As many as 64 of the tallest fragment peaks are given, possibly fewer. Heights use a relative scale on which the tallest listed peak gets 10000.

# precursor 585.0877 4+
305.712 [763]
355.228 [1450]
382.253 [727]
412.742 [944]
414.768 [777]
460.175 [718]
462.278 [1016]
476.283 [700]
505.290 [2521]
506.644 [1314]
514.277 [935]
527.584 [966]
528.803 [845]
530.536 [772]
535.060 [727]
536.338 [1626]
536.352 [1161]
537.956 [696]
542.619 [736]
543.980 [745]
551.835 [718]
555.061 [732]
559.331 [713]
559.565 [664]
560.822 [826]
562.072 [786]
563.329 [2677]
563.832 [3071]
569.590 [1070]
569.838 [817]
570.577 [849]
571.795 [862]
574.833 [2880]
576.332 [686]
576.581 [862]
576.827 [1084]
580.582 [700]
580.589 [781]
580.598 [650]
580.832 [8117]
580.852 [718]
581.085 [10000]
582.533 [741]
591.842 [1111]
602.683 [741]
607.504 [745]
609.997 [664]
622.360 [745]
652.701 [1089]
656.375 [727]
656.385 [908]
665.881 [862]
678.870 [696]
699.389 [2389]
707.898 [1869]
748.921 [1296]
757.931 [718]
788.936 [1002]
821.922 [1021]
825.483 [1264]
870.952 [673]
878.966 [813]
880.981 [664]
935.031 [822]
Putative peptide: PKRKAAGDVSQEPKRRSARLS
Reliability: very likely
Runners-up: nothing close
Mods: none | Chemical formula: C97H173N37O30 | Mass error: +2.9 ppm | Intensity explained: 44% | Cleavages seen: 7 of 20 | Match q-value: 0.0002 | Source protein: High mobility group nucleosome-binding domain-containing protein 5 (Hmgn5, Q9JL35) | Residues: 2-22 | Order taken from the database: P1-K2, A6-G7, S10-S21
Peak annotations:
305.712 [763] ?
355.228 [1450] b7^2
382.253 [727] b3
412.742 [944] b8^2
414.768 [777] ?
460.175 [718] ?
462.278 [1016] b9^2
476.283 [700] ?
505.290 [2521] y13^3
506.644 [1314] ?
514.277 [935] ?
527.584 [966] ?
528.803 [845] y19^4
530.536 [772] ?
535.060 [727] ?
536.338 [1626] ?
536.352 [1161] ?
537.956 [696] ?
542.619 [736] ?
543.980 [745] ?
551.835 [718] ?
555.061 [732] ?
559.331 [713] ?
559.565 [664] ?
560.822 [826] b11-H2O^2
562.072 [786] ?
563.329 [2677] ?
563.832 [3071] ?
569.590 [1070] ?
569.838 [817] ?
570.577 [849] ?
571.795 [862] ?
574.833 [2880] ?
576.332 [686] ?
576.581 [862] ?
576.827 [1084] ?
580.582 [700] parent-H2O^4
580.589 [781] ?
580.598 [650] ?
580.832 [8117] parent-NH3^4
580.852 [718] ?
581.085 [10000] parent-NH3^4+i
582.533 [741] ?
591.842 [1111] y10-NH3^2
602.683 [741] ?
607.504 [745] ?
609.997 [664] y17^3
622.360 [745] ?
652.701 [1089] y18^3
656.375 [727] ?
656.385 [908] ?
665.881 [862] ?
678.870 [696] ?
699.389 [2389] y12-NH3^2
707.898 [1869] y12^2
748.921 [1296] y13-NH3^2
757.931 [718] ?
788.936 [1002] ?
821.922 [1021] ?
825.483 [1264] ?
870.952 [673] ?
878.966 [813] y16^2
880.981 [664] ?
935.031 [822] ?

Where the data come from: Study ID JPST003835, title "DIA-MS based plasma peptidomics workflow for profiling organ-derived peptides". Derived from Mus musculus. Peptides analyzed as is, no protease digest. Mass spectrometer: timsTOF HT.